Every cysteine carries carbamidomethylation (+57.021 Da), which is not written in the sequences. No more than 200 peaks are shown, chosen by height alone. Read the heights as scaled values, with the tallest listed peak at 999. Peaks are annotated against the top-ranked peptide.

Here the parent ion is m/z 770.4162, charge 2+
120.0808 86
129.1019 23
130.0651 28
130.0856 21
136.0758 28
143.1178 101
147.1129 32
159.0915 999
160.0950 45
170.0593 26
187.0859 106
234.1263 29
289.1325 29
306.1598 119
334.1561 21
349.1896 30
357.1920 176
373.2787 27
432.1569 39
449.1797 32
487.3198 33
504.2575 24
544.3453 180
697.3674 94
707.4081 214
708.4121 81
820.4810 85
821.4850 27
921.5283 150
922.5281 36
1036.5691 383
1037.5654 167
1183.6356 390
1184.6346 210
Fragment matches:
* 147.1129 = y1+ +K
* 373.2787 = y3+ +LL
* 487.3198 = y4+ +N
* 544.3453 = y5+ +G
* 707.4081 = y6+ +Y
* 820.4810 = y7+ +L
* 921.5283 = y8+ +T
* 1036.5691 = y9+ +D
* 1183.6356 = y10+ +F
* 357.1920 = b3+ +GLW
* 504.2575 = b4+ +F
* 129.1019 = y1-H2O+
* 130.0856 = y1-NH3+
* 143.1178 = a2+
* 306.1598 = int(WF-CO)
* 334.1561 = int(WF)
* 449.1797 = int(WFD)
* 120.0808 = imm(F)
* 136.0758 = imm(Y)
* 159.0915 = imm(W)
* 160.0950 = imm(W) iso1
* 708.4121 = y6+ iso1
* 821.4850 = y7+ iso1
* 922.5281 = y8+ iso1
* 1037.5654 = y9+ iso1
* 1184.6346 = y10+ iso1
Likeliest peptide: GLWFDTLYGNLLK (confident)
Chemical formula: C75H110N16O19; Precursor mass error: +2.9 ppm; Bonds covered: 9 of 12; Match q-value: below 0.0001; Protein match: Cytosolic purine 5'-nucleotidase (NEZAVI_LOCUS1839, A0A9P0GYC1); Organism: Nezara viridula; Neutral mass: 1538.818 Da; Residues whose order the peaks leave open: G1-W3

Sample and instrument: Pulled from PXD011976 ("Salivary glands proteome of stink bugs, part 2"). The sample analysed here came from Nezara viridula. Sample conditions: material: salivary glands; sex and stage: mature female; extract: soluble protein extract, trypsin digest. The proteins underwent trypsin digestion. The experiment used Q Exactive Plus as its mass spectrometer.